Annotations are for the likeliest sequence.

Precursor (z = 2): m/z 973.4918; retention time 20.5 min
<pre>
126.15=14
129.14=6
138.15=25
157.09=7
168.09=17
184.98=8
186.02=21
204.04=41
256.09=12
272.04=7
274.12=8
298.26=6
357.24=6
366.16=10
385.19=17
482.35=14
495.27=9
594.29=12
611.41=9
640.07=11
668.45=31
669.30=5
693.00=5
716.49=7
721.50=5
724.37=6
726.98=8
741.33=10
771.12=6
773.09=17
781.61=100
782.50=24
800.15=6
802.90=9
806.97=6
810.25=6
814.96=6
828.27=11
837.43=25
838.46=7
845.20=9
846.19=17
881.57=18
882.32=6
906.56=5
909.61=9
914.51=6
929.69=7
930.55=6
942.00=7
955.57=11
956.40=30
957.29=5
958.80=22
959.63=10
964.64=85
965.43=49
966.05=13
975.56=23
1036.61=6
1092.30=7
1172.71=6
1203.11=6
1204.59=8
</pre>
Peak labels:
184.98  b2
256.09  b3
272.04  y2
357.24  a4
385.19  b4 or y3
482.35  y4 or b5
611.41  b6 or y12(2+)
640.07  y13(2+)
668.45  b7 or y14(2+)
781.61  y16(2+) or b17(2+)
837.43  y8
838.46  y8+i
846.19  y17(2+)
881.57  y18(2+)
964.64  precursor-H2O(2+)
1036.61  y10-NH3
1204.59  y12-NH3
Potential peptides:
1) SPAEPEGGPASEGAARPLPR [0.99]
Modified residues: none
Precursor mass error: +1.9 ppm
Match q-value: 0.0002
Protein match: Macrophage colony-stimulating factor 1 (CSF1, P09603)
Residues the ladder does not order: S1-P2, E4-G7, G8-E12, G13-L18, P19-R20

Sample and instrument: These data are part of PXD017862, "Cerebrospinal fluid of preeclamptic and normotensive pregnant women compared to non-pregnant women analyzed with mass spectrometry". The sample derives from Homo sapiens. Experimental condition: material: cerebrospinal fluid; clinical group: preeclampsia. Proteins were proteolysed with trypsin. Acquired on Orbitrap Fusion Lumos. The fragment scans are low resolution (about ±0.5 m/z).